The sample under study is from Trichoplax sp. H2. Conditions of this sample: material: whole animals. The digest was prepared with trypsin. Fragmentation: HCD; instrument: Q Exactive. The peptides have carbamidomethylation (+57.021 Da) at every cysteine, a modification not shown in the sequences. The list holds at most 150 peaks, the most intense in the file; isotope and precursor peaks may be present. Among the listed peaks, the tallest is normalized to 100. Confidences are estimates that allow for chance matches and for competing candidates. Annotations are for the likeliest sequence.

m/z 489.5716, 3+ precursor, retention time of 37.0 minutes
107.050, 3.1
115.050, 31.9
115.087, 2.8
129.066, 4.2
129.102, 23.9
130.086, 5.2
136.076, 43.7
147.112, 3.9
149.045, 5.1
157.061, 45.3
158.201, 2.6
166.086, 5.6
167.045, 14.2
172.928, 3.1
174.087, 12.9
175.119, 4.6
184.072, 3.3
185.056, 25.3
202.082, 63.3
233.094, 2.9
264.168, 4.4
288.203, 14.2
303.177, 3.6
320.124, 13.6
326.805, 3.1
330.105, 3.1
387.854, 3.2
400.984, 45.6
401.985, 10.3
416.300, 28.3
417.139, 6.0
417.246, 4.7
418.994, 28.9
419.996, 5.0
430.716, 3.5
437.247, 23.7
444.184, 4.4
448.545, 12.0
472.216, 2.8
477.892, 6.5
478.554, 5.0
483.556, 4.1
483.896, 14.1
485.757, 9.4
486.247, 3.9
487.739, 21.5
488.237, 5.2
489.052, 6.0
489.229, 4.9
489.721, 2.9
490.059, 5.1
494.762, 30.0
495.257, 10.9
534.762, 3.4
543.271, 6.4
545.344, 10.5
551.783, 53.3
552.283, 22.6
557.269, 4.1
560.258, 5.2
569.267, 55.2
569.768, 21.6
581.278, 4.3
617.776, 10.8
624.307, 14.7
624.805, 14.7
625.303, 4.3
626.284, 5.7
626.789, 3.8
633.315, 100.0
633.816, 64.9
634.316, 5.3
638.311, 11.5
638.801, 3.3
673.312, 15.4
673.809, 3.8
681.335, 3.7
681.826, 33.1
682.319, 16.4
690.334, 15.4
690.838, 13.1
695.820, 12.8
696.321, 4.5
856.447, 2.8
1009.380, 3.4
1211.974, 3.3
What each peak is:
147.11,y1+
416.30,y3+
545.34,y4+
437.25,y7++
494.76,y8++
551.78,y9++
633.32,y10++
690.33,y11++
202.08,b2+
129.10,y1-H2O+
130.09,y1-NH3+
264.17,y4-H2O++
485.76,y8-H2O++
486.25,y8-NH3++
543.27,y9-NH3++
624.31,y10-H2O++
624.81,y10-NH3++
681.34,y11-H2O++
681.83,y11-NH3++
184.07,b2-H2O+
185.06,b2-NH3+
174.09,a2+
483.90,precursor-NH3+++
444.18,internal-DRGD
136.08,imm Y
552.28,y9++ isotope
625.30,y10-NH3++ isotope
633.82,y10++ isotope
634.32,y10++ 2nd isotope
690.84,y11++ isotope
Proposed sequence: SNYNDRGDEIRK
ID confidence: 0.99
Lower-ranked matches: none
Modified residues: none; Calculated mass: 1465.6910 Da; Backbone bonds with an ion: 8 of 11; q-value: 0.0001; From protein: 60S ribosomal protein L7a (TRIADDRAFT_37190, B3RP05); Location: 223-234; Measured neutral mass: 1465.693 Da